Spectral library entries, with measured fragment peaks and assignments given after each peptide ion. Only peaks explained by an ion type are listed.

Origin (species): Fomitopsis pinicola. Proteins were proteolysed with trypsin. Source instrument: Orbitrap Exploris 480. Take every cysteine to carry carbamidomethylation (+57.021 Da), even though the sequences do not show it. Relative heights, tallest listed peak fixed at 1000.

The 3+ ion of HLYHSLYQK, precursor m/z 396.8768
[129.102,1000] = y1-H2O
[136.076,681] = imm. Y
[319.655,448] = b5^2+
[310.650,331] = b5-H2O^2+
[276.138,321] = b4^2+
[130.086,299] = y1-NH3
[251.149,283] = b2
[414.214,273] = b3
[147.113,256] = y1
[367.194,215] = b6-H2O^2+
[223.155,189] = a2
[258.145,159] = y2-NH3
[751.387,143] = b6
[376.197,134] = b6^2+
[257.160,130] = y2-H2O
[388.210,122] = y6^2+
[438.237,117] = y3
[275.171,112] = y2
[551.279,110] = b4
[390.871,104] = precursor-H2O^3+
[501.249,73] = internal LYHS
[620.295,69] = b5-H2O
Posterior probability: 99%

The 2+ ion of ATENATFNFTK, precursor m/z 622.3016
[757.394,1000] = y6
[145.098,859] = a2
[155.082,772] = b2-H2O
[129.102,698] = y1-H2O
[942.478,667] = y8
[248.160,666] = y2
[828.433,632] = y7
[1071.498,542] = y9
[395.231,421] = y3
Posterior probability: 99%